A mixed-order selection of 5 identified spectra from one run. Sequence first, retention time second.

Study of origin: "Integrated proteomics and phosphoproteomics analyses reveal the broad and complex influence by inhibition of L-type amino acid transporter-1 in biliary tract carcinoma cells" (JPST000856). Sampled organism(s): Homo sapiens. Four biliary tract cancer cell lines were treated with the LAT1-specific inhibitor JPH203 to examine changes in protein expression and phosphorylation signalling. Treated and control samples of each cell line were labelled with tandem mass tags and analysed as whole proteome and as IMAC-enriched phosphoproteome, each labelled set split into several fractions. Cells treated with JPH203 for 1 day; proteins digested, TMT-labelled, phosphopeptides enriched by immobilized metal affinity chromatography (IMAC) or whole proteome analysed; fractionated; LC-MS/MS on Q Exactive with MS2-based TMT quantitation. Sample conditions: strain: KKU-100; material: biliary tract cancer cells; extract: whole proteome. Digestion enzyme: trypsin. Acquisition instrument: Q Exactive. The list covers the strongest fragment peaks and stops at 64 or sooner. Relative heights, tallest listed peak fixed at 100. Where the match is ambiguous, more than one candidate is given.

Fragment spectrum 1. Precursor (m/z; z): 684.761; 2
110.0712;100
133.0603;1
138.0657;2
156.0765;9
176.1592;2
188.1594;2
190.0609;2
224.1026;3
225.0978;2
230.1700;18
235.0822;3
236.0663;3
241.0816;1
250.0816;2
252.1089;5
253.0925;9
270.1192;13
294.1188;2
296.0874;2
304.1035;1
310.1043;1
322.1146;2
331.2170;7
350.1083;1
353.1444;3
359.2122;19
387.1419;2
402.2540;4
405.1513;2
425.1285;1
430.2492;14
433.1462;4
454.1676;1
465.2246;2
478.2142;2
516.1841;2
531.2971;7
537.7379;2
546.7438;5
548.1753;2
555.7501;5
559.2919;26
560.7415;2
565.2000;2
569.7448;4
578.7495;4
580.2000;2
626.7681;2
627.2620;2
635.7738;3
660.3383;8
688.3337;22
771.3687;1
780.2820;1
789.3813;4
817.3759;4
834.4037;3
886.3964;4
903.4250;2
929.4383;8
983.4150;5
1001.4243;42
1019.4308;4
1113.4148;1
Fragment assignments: 133.0603: y1, 270.1192: y2, 359.2122: b1, 430.2492: b2, 559.2919: b3, 688.3337: b4, 817.3759: b5, 252.1089: y2-H2O, 253.0925: y2-NH3, 454.1676: y4-H3PO4, 886.3964: b6-H3PO4, 1001.4243: b7-H3PO4, 569.7448: b8-H3PO4²⁺, 331.2170: a1, 402.2540: a2, 531.2971: a3, 660.3383: a4, 789.3813: a5, 635.7738: parent-H3PO4²⁺, 110.0712: immonium H, 230.1700: tag ion
Putative peptide: [+229.1629]-EAEEES[+79.9663]DHN [very high, 99%]
tR = 31.1 min

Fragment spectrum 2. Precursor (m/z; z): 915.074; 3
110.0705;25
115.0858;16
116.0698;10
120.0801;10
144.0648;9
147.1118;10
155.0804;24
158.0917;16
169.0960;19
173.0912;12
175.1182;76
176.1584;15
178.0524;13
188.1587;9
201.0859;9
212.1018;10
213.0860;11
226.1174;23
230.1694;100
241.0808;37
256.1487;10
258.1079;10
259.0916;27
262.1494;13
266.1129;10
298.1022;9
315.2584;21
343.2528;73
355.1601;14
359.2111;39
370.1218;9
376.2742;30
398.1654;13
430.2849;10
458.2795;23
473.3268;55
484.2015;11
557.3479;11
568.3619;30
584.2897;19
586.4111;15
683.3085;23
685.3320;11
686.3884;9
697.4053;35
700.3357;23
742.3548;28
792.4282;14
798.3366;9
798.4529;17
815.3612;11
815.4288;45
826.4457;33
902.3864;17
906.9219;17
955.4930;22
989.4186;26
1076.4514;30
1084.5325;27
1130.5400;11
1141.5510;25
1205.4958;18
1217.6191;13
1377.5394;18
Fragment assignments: 175.1182: y1, 584.2897: y6, 685.3320: y7, 742.3548: y8, 902.3864: y9, 989.4186: y10, 1076.4514: y11, 1205.4958: y12, 1377.5394: y14, 343.2528: b1, 568.3619: b3, 697.4053: b4, 826.4457: b5, 955.4930: b6, 1084.5325: b7, 1141.5510: b8, 158.0917: y1-NH3, 315.2584: a1, 798.4529: a5, 212.1018: int. GPG, 226.1174: int. PGA, 355.1601: int. PQE, 398.1654: int. PGAGD, 484.2015: int. PQEE, 110.0705: immonium H, 230.1694: tag ion
Putative peptide: [+229.1629]-LPQEEEEGPGAGDESSC[+57.0215]GTGGGTHR [very high, 99%]
tR = 60.6 min

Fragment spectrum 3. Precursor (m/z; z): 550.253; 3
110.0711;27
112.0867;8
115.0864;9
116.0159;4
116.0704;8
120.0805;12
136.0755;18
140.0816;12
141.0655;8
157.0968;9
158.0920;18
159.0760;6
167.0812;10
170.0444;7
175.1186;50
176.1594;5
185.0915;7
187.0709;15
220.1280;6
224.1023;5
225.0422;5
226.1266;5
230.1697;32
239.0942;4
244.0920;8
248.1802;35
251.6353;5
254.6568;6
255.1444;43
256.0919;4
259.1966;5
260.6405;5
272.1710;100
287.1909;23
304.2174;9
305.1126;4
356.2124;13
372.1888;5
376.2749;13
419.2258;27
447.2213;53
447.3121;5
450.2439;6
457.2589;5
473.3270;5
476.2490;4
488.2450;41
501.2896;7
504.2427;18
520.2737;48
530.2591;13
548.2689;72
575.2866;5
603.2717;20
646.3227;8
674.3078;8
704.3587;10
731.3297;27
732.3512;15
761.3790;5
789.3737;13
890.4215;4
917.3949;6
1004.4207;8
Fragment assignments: 175.1186: y1, 272.1710: y2, 488.2450: y4, 603.2717: y5, 674.3078: y6, 731.3297: y7, 917.3949: y9, 1004.4207: y10, 287.1909: b1, 447.2213: b2, 548.2689: b3, 732.3512: b5, 789.3737: b6, 158.0920: y1-NH3, 255.1444: y2-NH3, 530.2591: b3-H2O, 259.1966: a1, 419.2258: a2, 520.2737: a3, 704.3587: a5, 761.3790: a6, 157.0968: int. PS-CO, 159.0760: int. GE-CO, 167.0812: int. PS-H2O, 185.0915: int. PS, 187.0709: int. GE, 244.0920: int. GEG, 112.0867: immonium R-NH3, 230.1697: tag ion
Putative peptide: [+229.1629]-GC[+57.0215]TPSGEGADSEPR [very high, 99%]
tR = 41.5 min

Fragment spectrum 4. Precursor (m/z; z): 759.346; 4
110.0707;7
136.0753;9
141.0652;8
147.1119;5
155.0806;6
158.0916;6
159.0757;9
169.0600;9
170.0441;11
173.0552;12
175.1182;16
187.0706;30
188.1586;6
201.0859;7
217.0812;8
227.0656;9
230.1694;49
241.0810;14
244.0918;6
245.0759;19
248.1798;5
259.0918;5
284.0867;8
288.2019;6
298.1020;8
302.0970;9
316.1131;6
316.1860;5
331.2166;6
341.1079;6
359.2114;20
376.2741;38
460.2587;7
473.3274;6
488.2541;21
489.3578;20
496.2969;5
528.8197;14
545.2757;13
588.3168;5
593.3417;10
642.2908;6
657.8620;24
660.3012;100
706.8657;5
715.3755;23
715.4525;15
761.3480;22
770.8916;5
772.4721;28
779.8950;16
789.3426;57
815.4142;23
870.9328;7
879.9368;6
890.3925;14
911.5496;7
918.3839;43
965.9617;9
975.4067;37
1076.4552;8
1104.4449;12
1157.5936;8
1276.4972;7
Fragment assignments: 376.2741: y1, 489.3578: y2, 715.4525: y4, 772.4721: y5, 528.8197: y7²⁺, 593.3417: y8²⁺, 657.8620: y9²⁺, 715.3755: y10²⁺, 779.8950: y11²⁺, 815.4142: y12²⁺, 879.9368: y13²⁺, 965.9617: y15²⁺, 359.2114: b1, 488.2541: b2, 545.2757: b3, 660.3012: b4, 789.3426: b5, 918.3839: b6, 975.4067: b7, 1104.4449: b8, 1276.4972: b10, 911.5496: y6-NH3, 706.8657: y10-NH3²⁺, 770.8916: y11-H2O²⁺, 870.9328: y13-H2O²⁺, 642.2908: b4-H2O, 331.2166: a1, 460.2587: a2, 761.3480: a5, 890.3925: a6, 1076.4552: a8, 155.0806: int. GP, 159.0757: int. EG-CO, 169.0600: int. EG-H2O, 173.0552: int. GD, 187.0706: int. EG, 201.0859: int. EA, 217.0812: int. DE-CO, 227.0656: int. DE-H2O, 241.0810: int. EE-H2O, 244.0918: int. GEG, 245.0759: int. DE, 259.0918: int. EE, 284.0867: int. EGD-H2O, 298.1020: int. EEG-H2O, 302.0970: int. EGD, 316.1131: int. EEG, 230.1694: tag ion
Putative peptide: [+229.1629]-EEGDEEGEGDEAEDEEQRGPELK[+229.1629] [very high, 99%]
tR = 70.3 min

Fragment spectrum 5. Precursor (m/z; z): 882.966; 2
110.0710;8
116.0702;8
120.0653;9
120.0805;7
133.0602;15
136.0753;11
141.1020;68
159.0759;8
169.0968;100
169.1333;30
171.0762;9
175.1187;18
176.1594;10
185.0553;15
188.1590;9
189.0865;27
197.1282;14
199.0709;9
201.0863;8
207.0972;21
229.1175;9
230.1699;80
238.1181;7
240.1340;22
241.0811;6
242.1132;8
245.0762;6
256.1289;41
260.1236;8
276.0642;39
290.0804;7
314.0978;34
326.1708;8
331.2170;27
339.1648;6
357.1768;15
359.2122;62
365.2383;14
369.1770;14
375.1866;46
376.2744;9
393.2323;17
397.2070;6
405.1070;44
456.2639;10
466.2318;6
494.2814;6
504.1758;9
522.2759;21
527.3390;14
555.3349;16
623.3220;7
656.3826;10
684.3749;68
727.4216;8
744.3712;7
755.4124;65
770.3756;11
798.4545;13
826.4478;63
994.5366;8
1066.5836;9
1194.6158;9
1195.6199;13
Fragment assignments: 120.0653: y1, 207.0972: y2, 375.1866: y4, 359.2122: b1, 456.2639: b2, 555.3349: b3, 684.3749: b4, 755.4124: b5, 826.4478: b6, 994.5366: b8, 1194.6158: b10, 189.0865: y2-H2O, 260.1236: y3-H2O, 357.1768: y4-H2O, 331.2170: a1, 527.3390: a3, 656.3826: a4, 727.4216: a5, 798.4545: a6, 238.1181: int. PAS-H2O, 240.1340: int. AAP, 256.1289: int. PAS, 326.1708: int. PVE, 369.1770: int. EAAP, 397.2070: int. PVEA, 466.2318: int. PAAEP, 230.1699: tag ion
Putative peptide: [+229.1629]-EPVEAAPAAEPVPAST [very high, 99%]
tR = 77.2 min